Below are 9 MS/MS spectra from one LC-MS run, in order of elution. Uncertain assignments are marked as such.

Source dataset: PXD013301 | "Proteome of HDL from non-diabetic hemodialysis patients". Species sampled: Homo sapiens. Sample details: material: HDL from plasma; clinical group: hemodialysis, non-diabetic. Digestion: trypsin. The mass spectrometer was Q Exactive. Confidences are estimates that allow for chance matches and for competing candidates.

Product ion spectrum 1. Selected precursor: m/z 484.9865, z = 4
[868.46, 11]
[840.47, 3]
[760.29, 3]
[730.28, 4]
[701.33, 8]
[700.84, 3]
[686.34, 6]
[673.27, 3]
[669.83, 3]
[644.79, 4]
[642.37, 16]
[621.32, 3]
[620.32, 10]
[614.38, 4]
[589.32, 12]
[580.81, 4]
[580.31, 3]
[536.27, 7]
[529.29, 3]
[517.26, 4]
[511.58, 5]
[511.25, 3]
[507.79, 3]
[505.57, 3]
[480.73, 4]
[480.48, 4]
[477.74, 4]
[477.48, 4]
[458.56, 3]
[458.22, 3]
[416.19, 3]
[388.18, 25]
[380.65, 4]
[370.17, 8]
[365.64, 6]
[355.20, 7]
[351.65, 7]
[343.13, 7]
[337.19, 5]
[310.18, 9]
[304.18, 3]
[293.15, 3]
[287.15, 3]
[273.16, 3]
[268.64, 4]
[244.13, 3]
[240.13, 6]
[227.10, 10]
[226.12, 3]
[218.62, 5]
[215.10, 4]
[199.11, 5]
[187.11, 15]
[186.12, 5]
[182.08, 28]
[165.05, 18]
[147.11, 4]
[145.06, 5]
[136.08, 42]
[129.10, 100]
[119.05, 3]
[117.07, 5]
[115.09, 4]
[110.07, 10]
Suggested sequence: unknown

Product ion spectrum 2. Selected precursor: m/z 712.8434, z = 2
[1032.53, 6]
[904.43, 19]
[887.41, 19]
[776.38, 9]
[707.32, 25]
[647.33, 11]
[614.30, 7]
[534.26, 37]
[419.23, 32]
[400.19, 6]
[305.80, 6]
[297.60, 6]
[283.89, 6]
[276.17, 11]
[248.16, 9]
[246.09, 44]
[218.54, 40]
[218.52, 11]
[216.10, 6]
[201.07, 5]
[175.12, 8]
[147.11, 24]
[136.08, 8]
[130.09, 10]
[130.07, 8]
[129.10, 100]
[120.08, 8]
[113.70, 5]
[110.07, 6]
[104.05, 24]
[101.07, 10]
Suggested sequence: MNFKQELN(deam)GNTK
Confidence: 0.98
Alternative assignments: n/a
PTMs: deamidation on N8
Fragment ions: y1-H2O+ at 129.10, b2+ at 246.09, y5+ at 534.26, y4+ at 419.23, y1+ at 147.11, imm M at 104.05, y8-NH3+ at 887.41, y8+ at 904.43, internal-FK at 276.17, y6+ at 647.33, imm Q at 101.07, y1-NH3+ at 130.09, y2+ at 248.16, y7+ at 776.38, imm F at 120.08, y9+ at 1032.53, internal-NT at 216.10

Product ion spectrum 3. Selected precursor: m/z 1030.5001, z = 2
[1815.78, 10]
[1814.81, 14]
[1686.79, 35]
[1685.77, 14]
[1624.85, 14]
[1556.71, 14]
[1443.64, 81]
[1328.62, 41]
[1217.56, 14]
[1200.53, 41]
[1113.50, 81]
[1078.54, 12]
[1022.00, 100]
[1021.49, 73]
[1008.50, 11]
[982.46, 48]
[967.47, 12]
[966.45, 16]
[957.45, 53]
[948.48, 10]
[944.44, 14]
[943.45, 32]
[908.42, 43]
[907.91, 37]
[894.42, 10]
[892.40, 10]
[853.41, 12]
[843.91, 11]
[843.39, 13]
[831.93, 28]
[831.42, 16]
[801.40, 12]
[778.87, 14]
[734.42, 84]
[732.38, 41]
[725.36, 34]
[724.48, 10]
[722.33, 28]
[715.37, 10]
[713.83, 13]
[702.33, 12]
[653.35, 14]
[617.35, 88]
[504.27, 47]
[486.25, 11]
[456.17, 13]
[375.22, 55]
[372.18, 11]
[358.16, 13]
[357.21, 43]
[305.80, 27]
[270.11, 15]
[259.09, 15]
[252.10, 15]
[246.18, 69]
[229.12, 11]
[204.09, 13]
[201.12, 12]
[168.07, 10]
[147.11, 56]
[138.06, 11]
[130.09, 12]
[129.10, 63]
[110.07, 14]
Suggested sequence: ETASLRQ(deam)EM(ox)HKDLEEVK
Confidence: 0.75
Alternative assignments: n/a
Fragment ions: precursor-NH3++ at 1022.00, y5+ at 617.35, b12+ at 1443.64, precursor-H2O++ at 1021.49, y2+ at 246.18, y1-H2O+ at 129.10, y1+ at 147.11, y3+ at 375.22, b16++ at 957.45, y4+ at 504.27, y3-H2O+ at 357.21, b11+ at 1328.62, y6+ at 732.38, b10+ at 1200.53, b15++ at 907.91, b12++ at 722.33, internal-Q(deam)E at 259.09, imm H at 110.07, b13++ at 778.87, b14+ at 1685.77, b15+ at 1814.81, b13+ at 1556.71, internal-DLE at 358.16, b14++ at 843.39, b12-NH3++ at 713.83, y1-NH3+ at 130.09, internal-SL at 201.12, internal-DL at 229.12, internal-LEE at 372.18, y4-H2O+ at 486.25

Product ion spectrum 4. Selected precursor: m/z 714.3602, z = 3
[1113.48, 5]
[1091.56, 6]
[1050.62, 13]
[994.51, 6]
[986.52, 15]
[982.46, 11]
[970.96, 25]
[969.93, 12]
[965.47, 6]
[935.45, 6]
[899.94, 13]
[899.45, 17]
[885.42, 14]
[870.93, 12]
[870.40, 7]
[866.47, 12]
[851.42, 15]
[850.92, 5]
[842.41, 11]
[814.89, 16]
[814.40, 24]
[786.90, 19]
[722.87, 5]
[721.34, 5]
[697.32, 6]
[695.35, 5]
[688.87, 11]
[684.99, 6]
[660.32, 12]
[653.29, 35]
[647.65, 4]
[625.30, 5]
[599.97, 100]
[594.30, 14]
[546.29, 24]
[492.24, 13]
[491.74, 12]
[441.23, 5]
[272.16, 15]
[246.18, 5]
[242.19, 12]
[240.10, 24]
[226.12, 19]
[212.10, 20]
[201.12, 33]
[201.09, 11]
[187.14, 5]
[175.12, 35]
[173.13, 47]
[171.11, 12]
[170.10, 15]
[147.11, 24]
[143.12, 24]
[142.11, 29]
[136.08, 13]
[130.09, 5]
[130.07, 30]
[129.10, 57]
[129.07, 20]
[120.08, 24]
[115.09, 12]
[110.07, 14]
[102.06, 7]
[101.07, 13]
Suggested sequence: SLAELGGH(cam)LDQQVEEFRR
Confidence: 0.30
Alternative assignments: SLAELGGHLD(cam)QQVEEFRR, 0.10
Fragment ions under the best match: a2+ at 173.13, y1+ at 175.12, b2+ at 201.12, y16++ at 970.96, imm F at 120.08, y8++ at 546.29, y13++ at 814.40, b3+ at 272.16, imm H at 110.07, imm Q at 101.07, y14++ at 870.93, imm E at 102.06, y15++ at 935.45, y8+ at 1091.56, y16+++ at 647.65

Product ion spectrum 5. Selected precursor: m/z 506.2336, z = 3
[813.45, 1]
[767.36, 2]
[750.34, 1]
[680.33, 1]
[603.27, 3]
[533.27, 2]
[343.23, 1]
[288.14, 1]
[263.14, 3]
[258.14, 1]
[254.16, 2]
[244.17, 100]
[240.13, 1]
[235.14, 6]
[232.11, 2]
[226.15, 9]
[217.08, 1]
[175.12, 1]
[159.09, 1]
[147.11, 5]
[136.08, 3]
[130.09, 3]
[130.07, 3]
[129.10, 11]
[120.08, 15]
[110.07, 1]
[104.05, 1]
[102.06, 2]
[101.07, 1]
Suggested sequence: MREWFSET(fo)FQK
Confidence: 0.70
Alternative assignments: n/a
Fragment ions: imm F at 120.08, y1-H2O+ at 129.10, y1+ at 147.11, b4+ at 603.27, y1-NH3+ at 130.09, imm E at 102.06, y6+ at 767.36, y4-H2O+ at 533.27, imm Q at 101.07, imm W at 159.09, y2-NH3+ at 258.14, b5+ at 750.34, imm M at 104.05, y5+ at 680.33

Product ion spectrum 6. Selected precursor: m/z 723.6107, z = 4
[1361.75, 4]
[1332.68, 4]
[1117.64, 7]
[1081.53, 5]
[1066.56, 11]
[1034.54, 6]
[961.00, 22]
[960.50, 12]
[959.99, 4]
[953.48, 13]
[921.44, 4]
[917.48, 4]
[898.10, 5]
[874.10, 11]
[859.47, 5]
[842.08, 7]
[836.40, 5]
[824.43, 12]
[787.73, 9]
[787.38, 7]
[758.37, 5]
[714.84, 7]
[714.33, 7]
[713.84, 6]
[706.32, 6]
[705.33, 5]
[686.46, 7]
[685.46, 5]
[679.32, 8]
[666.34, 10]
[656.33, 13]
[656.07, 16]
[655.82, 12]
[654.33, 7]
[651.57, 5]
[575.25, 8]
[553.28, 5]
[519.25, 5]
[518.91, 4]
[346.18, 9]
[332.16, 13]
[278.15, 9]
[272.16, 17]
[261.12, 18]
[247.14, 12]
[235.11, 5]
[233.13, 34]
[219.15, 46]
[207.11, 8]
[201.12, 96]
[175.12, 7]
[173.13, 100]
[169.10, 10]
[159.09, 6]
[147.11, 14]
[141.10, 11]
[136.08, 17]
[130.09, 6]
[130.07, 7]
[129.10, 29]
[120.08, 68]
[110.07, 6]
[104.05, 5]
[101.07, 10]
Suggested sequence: SLAPYAQDTQEKLN(deam)HQLEGLTFQMK
Confidence: 0.50
Alternative assignments: SLAPYAQ(deam)DTQEKLNHQLEGLTFQMK, 0.15; SLAPYAQDTQ(deam)EKLNHQLEGLTFQMK, 0.10
Fragment ions under the best match: a2+ at 173.13, b2+ at 201.12, imm F at 120.08, y1-H2O+ at 129.10, y2-NH3+ at 261.12, b3+ at 272.16, imm Y at 136.08, y22++++ isotope at 656.07, y1+ at 147.11, internal-APY at 332.16, y8+ at 953.48, y22++++ at 655.82, y7+ at 824.43, y22+++ at 874.10, internal-AP-CO at 141.10, y9+ at 1066.56, imm Q at 101.07, y11++ at 666.34, internal-AP at 169.10, y2+ at 278.15, internal-YA-CO at 207.11, internal-PYAQD at 575.25, y5+ at 654.33, y20+++ at 787.38, b13-NH3++ at 714.84, y1-NH3+ at 130.09, imm H at 110.07, y4+ at 553.28, internal-YA at 235.11, imm M at 104.05

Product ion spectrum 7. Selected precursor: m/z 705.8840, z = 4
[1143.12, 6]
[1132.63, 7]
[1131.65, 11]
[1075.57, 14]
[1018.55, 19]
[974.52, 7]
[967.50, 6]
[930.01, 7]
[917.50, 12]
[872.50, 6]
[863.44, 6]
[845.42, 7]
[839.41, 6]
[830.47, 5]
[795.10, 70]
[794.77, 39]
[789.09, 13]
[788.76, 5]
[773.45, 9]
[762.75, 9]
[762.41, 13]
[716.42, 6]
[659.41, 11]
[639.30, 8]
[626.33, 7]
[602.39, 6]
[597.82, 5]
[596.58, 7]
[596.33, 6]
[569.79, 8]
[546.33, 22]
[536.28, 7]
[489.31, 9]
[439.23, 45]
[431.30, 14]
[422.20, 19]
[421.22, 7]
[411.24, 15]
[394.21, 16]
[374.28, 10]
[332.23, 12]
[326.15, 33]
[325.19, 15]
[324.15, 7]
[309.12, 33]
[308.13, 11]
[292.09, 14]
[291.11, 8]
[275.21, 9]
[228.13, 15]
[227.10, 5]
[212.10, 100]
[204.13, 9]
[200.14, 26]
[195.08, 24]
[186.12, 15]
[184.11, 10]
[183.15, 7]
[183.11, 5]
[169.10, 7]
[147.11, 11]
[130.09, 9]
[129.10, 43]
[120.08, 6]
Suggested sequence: NPNLPPETVDSLK(cam)NILTSNNIDVKK
Confidence: 0.60
Alternative assignments: NPNLPPETVDSLKNILTSNNIDVK(cam)K, 0.05
Fragment ions under the best match: b2+ at 212.10, y21+++ isotope at 795.10, b4+ at 439.23, y1-H2O+ at 129.10, y21+++ at 794.77, b3-NH3+ at 309.12, b3+ at 326.15, internal-NL-CO at 200.14, b2-NH3+ at 195.08, b4-NH3+ at 422.20, y9+ at 1018.55, a4+ at 411.24, internal-NL at 228.13, internal-PNL at 325.19, y20+++ at 762.41, y8+ at 917.50, y1+ at 147.11, b3-H2O+ at 308.13, y10+ at 1131.65, y3+ at 374.28, a2+ at 184.11, y4+ at 489.31, y2+ at 275.21, y1-NH3+ at 130.09, internal-PPETVD at 639.30, b8-H2O+ at 845.42, b5+ at 536.28, internal-PPE at 324.15, b4-H2O+ at 421.22, y16++ at 930.01, y5+ at 602.39, y6+ at 716.42, y15++ at 872.50, b8+ at 863.44, y20++ at 1143.12, internal-PE at 227.10, y7+ at 830.47

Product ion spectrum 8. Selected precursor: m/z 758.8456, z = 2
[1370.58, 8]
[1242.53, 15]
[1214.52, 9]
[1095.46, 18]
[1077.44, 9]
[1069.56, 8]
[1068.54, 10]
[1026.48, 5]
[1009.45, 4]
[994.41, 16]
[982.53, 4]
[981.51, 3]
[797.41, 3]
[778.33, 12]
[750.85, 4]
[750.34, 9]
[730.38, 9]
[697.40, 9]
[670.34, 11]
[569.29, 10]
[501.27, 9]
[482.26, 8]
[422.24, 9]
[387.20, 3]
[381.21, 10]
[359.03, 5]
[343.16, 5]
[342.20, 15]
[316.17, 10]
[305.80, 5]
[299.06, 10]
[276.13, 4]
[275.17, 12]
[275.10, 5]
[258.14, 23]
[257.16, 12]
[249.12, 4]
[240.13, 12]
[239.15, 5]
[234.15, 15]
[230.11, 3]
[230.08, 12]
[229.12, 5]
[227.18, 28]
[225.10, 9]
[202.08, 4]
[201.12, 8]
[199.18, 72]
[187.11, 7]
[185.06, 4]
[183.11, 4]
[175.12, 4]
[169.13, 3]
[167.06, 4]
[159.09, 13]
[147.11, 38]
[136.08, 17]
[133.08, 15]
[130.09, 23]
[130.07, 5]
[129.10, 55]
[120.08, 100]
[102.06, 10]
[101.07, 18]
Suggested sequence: MREWFS(fo)ETFQK
Confidence: 0.65
Alternative assignments: (fo)-MREWFSETFQK, 0.10
Fragment ions under the best match: imm F at 120.08, y1-H2O+ at 129.10, y1+ at 147.11, y2-NH3+ at 258.14, y1-NH3+ at 130.09, b8+ at 1095.46, imm Q at 101.07, b7+ at 994.41, b9+ at 1242.53, imm W at 159.09, y2-H2O+ at 257.16, y2+ at 275.17, imm E at 102.06, b8-H2O+ at 1077.44, a9+ at 1214.52, b5+ at 750.34, y3+ at 422.24, b10+ at 1370.58

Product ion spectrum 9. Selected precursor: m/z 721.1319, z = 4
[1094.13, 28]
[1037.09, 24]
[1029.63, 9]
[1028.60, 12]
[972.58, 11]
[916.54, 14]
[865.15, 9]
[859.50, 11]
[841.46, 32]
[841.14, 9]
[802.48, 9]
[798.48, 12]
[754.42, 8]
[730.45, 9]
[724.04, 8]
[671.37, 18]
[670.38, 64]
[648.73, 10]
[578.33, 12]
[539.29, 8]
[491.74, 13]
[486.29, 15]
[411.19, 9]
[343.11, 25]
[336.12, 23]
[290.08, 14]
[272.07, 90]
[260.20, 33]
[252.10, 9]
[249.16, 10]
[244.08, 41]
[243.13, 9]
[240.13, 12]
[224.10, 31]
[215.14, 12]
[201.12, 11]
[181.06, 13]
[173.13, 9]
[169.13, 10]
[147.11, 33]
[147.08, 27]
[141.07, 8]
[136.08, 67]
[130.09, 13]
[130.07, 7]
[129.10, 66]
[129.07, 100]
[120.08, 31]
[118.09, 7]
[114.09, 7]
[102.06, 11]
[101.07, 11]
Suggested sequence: EC(cam)AN(deam)GYLELLDHVLLTLQKPSPELK
Confidence: 0.70
Alternative assignments: EC(cam)ANGYLELLDHVLLTLQ(deam)KPSPELK, 0.15
Fragment ions under the best match: b2-H2O+ at 272.07, imm Y at 136.08, y1-H2O+ at 129.10, y6+ at 670.38, y1+ at 147.11, y2+ at 260.20, b3-H2O+ at 343.11, y18++ at 1037.09, internal-N(deam)GY at 336.12, y4+ at 486.29, b2+ at 290.08, y1-NH3+ at 130.09, internal-LT at 215.14, y18-NH3++ at 1028.60, y7+ at 798.48, y15++ at 859.50, a1+ at 102.06, imm Q at 101.07, y17++ at 972.58, y17+++ at 648.73, internal-PSPE at 411.19, y22+++ at 841.14, internal-LE at 243.13